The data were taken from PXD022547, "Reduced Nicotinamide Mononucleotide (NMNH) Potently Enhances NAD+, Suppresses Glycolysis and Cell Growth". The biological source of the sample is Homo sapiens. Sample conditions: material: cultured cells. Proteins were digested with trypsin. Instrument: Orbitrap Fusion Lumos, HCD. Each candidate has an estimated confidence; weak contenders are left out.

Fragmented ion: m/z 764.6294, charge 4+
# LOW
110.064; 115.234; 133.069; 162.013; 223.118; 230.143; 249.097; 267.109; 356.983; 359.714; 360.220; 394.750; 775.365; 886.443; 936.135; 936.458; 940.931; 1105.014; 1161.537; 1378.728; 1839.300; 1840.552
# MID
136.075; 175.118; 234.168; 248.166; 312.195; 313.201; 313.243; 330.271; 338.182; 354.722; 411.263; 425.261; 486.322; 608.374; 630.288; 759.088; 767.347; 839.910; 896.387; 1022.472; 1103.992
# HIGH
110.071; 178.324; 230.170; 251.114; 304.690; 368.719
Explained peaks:
175.118  y1
338.182  y2
630.288  y4
767.347  y5
896.387  y6
839.910  y10²⁺
940.931  y12²⁺
1022.472  y13²⁺
1103.992  y14²⁺
251.114  b2
608.374  b3
304.690  b3²⁺
368.719  b4²⁺
425.261  b5²⁺
359.714  b4-H2O²⁺
223.118  a2
249.097  internal EH-H2O
267.109  internal EH
486.322  internal K[TMT6plex]Q
110.071  H immonium
136.075  Y immonium
230.170  whole tag
Peptide call: [Acetyl]-AHK[TMT6plex]QIYYSDK[TMT6plex]YFDEHYEYR
Reliability: 0.99
Other candidates: none found
PTMs: acetylation on the N-terminus, a TMT 6/10/11-plex tag on K3 and a TMT 6/10/11-plex tag on K10 | Chemical formula: C137[13C]8H201N31[15N]2O40 | Protein's organism: Homo sapiens